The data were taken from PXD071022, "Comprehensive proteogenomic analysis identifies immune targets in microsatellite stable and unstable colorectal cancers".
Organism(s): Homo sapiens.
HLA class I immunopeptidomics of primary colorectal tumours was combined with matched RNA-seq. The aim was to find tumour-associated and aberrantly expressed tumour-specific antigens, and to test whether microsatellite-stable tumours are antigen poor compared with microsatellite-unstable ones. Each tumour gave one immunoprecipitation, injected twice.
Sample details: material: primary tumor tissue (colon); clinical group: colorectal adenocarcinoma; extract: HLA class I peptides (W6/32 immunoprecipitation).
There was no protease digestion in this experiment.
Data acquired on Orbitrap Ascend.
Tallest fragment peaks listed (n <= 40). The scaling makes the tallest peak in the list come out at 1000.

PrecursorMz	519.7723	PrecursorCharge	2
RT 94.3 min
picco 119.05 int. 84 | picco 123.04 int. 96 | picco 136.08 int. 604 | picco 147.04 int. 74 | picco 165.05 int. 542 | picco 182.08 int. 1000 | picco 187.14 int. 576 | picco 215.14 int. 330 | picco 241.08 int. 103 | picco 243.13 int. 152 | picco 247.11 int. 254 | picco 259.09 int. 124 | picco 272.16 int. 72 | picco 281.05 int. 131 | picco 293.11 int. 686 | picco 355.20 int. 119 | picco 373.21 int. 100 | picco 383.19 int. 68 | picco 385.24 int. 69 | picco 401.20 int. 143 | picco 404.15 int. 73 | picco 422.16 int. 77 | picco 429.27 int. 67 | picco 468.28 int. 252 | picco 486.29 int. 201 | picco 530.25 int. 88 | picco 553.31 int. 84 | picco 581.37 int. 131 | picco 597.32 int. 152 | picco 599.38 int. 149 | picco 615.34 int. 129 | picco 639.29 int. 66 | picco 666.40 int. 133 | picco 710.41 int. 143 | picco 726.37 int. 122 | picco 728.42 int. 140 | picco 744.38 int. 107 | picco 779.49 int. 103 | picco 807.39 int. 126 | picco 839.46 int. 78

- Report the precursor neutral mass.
  1037.530 Da [(m/z − 1.00728) × 2].

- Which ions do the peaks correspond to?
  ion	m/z
imm Y	136.08
y(1)	182.08
a(2)	187.14
b(2)	215.14
int EE-H2O	241.08
int LE	243.13
int EE	259.09
int ITG	272.16
y(2)-H2O	293.11
int LITG	385.24
int TGLE	401.20
y(3)-H2O	422.16
b(4)	429.27
b(5)-H2O	468.28
b(5)	486.29
b(6)-H2O	581.37
b(6)	599.38
b(7)-H2O	710.41
b(7)	728.42
b(8)-H2O	839.46

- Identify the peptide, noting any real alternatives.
  TLITGLEEY
Estimated confidence: 0.98
Other contenders: n/a

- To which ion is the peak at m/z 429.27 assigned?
  m/z 429.27 is b(4): the first 4 residues (TLIT), charge 1+.

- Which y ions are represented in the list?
  y1.